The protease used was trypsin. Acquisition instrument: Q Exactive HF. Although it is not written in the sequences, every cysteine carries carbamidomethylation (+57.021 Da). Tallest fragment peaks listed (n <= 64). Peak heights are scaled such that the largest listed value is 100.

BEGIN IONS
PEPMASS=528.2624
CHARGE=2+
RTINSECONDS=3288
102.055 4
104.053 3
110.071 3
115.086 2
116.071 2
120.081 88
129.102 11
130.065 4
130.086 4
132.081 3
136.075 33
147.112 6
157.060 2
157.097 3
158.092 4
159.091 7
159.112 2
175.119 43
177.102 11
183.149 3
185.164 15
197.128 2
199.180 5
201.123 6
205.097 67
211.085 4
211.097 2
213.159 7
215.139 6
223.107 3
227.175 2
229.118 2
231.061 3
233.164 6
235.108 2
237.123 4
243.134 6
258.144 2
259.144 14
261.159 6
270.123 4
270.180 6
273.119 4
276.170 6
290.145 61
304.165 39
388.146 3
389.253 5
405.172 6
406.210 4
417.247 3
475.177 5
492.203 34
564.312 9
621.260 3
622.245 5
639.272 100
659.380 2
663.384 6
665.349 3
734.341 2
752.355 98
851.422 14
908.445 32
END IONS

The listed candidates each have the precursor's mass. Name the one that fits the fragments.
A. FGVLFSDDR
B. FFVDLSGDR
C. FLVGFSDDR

The answer is A.

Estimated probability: 99%
Peak assignments: 120.081: immonium F | 129.102: int. GV-CO | 157.097: int. GV | 158.092: y1-NH3 | 175.119: y1 | 177.102: a2 | 185.164: int. VL-CO | 205.097: b2 | 213.159: int. VL | 231.061: int. DD | 233.164: int. LF-CO | 235.108: int. FS | 261.159: int. LF | 270.180: int. GVL | 273.119: y2-NH3 | 276.170: a3 | 290.145: y2 | 304.165: b3 | 388.146: y3-NH3 | 389.253: a4 | 405.172: y3 | 417.247: b4 | 475.177: y4-NH3 | 492.203: y4 | 564.312: b5 | 621.260: y5-H2O | 622.245: y5-NH3 | 639.272: y5 | 734.341: y6-H2O | 752.355: y6 | 851.422: y7 | 908.445: y8